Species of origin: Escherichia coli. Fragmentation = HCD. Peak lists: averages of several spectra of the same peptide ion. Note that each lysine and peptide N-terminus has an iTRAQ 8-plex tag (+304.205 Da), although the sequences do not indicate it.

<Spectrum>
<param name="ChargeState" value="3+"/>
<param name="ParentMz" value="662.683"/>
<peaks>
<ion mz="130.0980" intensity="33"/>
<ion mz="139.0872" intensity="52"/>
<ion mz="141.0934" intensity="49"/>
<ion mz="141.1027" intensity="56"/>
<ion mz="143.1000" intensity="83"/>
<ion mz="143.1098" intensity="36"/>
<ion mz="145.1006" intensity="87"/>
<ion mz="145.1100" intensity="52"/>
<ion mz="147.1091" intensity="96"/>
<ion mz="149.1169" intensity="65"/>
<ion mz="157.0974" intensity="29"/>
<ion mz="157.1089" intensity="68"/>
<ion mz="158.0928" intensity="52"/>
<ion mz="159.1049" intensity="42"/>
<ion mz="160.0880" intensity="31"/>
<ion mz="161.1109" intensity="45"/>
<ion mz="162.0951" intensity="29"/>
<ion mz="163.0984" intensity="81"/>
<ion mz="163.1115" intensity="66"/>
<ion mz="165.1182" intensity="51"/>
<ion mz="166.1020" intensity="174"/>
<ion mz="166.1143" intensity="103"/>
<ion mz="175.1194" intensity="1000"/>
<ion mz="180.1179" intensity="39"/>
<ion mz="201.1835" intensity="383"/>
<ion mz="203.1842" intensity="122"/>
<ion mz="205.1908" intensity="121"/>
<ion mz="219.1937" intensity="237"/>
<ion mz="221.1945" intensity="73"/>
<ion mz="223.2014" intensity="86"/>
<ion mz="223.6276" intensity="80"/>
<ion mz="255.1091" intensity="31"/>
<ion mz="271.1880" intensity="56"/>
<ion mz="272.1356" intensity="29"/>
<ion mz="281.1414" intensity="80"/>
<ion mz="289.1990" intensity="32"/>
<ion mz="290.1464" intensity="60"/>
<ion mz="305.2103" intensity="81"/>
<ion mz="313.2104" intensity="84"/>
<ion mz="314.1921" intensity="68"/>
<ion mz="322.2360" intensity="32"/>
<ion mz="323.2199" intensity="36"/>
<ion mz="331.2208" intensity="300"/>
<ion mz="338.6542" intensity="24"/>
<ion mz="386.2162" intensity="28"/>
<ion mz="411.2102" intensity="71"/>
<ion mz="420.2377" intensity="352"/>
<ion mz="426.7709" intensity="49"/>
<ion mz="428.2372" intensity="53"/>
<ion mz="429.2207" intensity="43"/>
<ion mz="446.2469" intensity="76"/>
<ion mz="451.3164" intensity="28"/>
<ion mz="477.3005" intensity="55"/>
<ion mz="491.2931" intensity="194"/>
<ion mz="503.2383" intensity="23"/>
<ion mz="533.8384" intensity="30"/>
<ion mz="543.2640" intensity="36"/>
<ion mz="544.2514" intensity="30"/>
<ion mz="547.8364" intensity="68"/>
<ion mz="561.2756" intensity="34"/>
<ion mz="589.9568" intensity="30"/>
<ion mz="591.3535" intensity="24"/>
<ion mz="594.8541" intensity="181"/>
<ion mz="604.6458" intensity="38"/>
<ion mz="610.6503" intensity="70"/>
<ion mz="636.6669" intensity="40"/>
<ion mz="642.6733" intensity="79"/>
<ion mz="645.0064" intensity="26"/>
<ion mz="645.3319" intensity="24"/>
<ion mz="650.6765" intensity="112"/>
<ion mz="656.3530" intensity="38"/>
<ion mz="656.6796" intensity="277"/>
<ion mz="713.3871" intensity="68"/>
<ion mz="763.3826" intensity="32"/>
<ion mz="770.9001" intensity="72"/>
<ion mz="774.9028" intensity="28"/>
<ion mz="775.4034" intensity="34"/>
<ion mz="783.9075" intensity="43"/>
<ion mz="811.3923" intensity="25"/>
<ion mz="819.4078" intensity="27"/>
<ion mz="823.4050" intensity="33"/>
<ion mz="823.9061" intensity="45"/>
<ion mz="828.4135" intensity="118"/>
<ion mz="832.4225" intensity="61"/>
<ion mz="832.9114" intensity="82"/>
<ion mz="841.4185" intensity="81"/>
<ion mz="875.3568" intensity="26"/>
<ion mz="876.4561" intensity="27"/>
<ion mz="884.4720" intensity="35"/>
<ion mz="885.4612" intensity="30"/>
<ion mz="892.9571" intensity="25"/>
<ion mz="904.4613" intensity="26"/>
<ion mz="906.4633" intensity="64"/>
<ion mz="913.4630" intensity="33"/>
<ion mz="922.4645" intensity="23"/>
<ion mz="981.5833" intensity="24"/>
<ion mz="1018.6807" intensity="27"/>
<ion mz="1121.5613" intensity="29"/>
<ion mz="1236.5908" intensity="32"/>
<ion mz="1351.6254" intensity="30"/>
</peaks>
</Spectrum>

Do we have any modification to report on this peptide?
No modifications to list.

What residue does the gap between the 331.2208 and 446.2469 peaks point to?
With a residue mass of 115.0269, aspartate (D) matches the gap of 115.0261.

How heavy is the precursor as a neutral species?
1985.027 Da, where the mass equals 3 times (m/z − 1.00728).

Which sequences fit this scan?
DKEISEDDDRR
Confidence: high

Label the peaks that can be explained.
[(157.11, "y1-18"), (158.09, "y1-17"), (166.11, "y2(2+)"), (175.12, "y1"), (223.63, "y3(2+)"), (272.14, "y4-18(2+)"), (281.14, "y4(2+)"), (305.21, "tag ion"), (313.21, "y2-18"), (314.19, "y2-17"), (331.22, "y2"), (338.65, "y5(2+)"), (420.24, "b1"), (426.77, "b2(2+)"), (428.24, "y3-18"), (429.22, "y3-17"), (446.25, "y3"), (491.29, "b3(2+)"), (503.24, "y8(2+)"), (543.26, "y4-18"), (544.25, "y4-17"), (547.84, "b4(2+)"), (561.28, "y4"), (591.35, "b5(2+)"), (656.68, "precursor-18(3+)"), (713.39, "b7(2+)"), (770.90, "b8(2+)"), (774.90, "y10-18(2+)"), (775.40, "y10-18(2+)+i"), (783.91, "y10(2+)"), (819.41, "b9-18(2+)"), (828.41, "b9(2+)"), (875.36, "y7-17"), (906.46, "b10(2+)"), (981.58, "b3")]

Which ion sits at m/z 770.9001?
m/z 770.9001 is assigned as b8(2+), that is, the first 8 residues (DKEISEDD), charge 2+.

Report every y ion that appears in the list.
y1, y2, y3, y4, y5, y8 and y10.